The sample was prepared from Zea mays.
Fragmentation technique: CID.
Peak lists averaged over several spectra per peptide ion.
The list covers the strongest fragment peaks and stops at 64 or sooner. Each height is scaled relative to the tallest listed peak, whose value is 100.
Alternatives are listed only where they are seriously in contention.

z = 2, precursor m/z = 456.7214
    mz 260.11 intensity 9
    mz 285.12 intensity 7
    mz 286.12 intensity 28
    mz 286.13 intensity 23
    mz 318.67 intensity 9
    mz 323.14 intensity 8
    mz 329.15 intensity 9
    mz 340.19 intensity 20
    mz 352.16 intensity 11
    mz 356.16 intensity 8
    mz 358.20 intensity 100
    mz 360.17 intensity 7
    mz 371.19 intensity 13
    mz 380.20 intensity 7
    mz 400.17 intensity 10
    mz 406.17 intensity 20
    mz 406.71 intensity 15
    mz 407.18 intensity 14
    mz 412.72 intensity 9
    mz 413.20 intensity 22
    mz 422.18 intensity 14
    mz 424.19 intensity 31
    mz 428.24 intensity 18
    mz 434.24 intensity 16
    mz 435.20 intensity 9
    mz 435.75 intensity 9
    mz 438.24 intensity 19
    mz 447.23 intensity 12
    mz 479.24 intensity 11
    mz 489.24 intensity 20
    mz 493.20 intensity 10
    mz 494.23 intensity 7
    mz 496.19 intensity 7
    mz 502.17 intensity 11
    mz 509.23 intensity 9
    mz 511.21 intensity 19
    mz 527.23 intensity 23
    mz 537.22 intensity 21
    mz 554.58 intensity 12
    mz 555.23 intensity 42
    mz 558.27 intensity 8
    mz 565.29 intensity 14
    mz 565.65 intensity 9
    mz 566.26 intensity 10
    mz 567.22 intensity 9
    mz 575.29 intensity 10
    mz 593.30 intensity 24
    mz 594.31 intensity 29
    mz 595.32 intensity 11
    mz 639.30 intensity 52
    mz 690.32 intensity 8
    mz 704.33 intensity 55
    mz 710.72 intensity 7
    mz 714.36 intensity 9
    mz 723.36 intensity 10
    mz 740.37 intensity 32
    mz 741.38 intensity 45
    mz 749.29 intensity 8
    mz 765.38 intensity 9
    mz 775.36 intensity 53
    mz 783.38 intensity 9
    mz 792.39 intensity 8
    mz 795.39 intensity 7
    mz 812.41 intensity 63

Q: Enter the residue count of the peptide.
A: The peptide is 9 residues long.

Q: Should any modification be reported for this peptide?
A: No.

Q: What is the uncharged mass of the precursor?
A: A neutral mass of 911.428 Da follows from (m/z − 1.00728) × 2.

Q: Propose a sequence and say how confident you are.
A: HANTMPGGK (confident)

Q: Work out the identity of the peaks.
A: 358.20: y4 | 489.24: y5 | 704.33: y7 | 775.36: y8 | 323.14: b3 | 424.19: b4 | 555.23: b5 | 340.19: y4-H2O | 537.22: b5-H2O | 749.29: b8-NH3 | 527.23: a5

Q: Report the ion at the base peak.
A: For m/z 358.20, the assignment is y4: the last 4 residues (PGGK), charge 1+.

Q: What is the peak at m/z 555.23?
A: The ion b5 accounts for m/z 555.23: the first 5 residues (HANTM), charge 1+.

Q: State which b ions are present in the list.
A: b3, b4 and b5.

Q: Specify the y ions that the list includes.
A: y4, y5, y7 and y8.